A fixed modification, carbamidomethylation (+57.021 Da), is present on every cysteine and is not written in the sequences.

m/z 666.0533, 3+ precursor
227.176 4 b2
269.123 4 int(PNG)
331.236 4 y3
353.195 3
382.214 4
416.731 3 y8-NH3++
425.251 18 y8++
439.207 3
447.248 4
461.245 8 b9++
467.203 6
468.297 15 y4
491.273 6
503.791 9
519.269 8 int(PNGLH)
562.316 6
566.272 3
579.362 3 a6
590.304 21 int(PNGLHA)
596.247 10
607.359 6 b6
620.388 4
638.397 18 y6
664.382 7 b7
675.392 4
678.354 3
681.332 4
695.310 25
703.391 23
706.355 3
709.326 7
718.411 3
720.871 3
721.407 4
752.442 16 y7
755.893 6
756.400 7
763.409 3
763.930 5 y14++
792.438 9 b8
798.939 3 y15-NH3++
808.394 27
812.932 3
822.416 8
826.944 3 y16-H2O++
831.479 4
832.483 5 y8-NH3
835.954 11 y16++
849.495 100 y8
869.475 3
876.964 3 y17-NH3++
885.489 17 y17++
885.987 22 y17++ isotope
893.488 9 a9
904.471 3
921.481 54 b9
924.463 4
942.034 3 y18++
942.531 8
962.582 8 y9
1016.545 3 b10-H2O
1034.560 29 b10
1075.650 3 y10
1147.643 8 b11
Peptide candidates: {"ILVGSHGQELIPNGLHALK": "very high"}
Modified residues: none
Formula: C90H150N26O25
Monoisotopic mass: 1995.1265 Da
Share of listed intensity explained: 67%
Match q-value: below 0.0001
Precursor neutral mass: 1995.138 Da

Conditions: The sample under study is from Adineta vaga. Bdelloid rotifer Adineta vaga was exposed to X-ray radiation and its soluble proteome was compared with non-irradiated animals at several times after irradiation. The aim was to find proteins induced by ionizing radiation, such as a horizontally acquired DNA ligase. Sample details: material: whole animal soluble protein extract. For digestion, trypsin was used. Analysis was carried out on timsTOF Pro.